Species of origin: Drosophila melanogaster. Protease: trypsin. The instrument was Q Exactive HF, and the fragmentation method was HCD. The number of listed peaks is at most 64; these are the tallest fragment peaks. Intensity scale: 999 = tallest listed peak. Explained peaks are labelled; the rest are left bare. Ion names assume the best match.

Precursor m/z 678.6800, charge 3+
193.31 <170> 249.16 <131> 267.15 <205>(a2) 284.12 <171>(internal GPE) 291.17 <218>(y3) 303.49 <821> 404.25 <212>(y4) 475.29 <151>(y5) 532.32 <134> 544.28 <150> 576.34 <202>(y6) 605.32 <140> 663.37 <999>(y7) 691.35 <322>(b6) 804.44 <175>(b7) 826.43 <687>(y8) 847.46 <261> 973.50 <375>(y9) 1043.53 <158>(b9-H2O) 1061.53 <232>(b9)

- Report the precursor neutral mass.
  Result 2033.018 Da; calc: (m/z − 1.00728) × 3.

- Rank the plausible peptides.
  FFGPELIEQFYSTAIGSK - very high

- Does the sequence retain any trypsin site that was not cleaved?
  No, none.

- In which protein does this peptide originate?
  Ubiquitin carboxyl-terminal hydrolase (Usp5, Q9VZU7), residues 538 to 555.

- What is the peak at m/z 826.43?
  It is y8 at m/z 826.43: the last 8 residues (YSTAIGSK), charge 1+.

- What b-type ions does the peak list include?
  b6, b7 and b9.